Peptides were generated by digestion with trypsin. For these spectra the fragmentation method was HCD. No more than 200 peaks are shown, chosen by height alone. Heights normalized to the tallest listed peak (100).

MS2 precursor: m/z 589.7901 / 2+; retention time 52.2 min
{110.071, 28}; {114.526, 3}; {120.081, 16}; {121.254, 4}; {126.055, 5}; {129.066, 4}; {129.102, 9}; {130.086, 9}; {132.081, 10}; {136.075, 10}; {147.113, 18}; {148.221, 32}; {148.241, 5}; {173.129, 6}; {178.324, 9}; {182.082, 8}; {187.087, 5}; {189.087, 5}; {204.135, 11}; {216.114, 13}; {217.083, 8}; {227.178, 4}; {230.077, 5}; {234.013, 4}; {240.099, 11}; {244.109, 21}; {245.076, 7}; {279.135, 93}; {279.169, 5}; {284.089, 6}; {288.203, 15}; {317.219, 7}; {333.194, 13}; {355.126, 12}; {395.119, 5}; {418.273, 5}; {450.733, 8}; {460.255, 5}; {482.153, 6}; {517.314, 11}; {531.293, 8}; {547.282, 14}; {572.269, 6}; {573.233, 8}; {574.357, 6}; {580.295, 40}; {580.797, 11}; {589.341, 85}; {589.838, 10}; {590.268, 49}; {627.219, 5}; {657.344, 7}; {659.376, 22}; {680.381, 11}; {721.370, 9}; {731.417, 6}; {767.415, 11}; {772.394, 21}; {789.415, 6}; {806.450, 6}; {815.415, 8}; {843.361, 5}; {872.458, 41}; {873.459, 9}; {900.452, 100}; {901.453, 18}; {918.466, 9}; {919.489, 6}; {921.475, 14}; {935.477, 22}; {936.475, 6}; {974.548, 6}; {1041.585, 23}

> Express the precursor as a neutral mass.
A neutral mass of 1177.566 Da follows from (m/z − 1.00728) × 2.

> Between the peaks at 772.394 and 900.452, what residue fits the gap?
The residue matching the gap of 128.058 is glutamine (Q), residue mass 128.059.

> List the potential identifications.
GWFRPQQPY (good, 95%)

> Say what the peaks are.
y1	182.082
y2	279.135
y7	935.477
b2	244.109
b4	547.282
b6	772.394
b7	900.452
b7(2+)	450.733
a2	216.114
a7	872.458
imm(F)	120.081
imm(Y)	136.075
a7 iso1	873.459
b7 iso1	901.453
y7 iso1	936.475

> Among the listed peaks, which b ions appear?
b2, b4, b6 and b7.

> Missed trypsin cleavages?
No missed cleavages.

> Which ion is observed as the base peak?
The annotation at m/z 900.452 is b7, which stands for the first 7 residues (GWFRPQQ), charge 1+.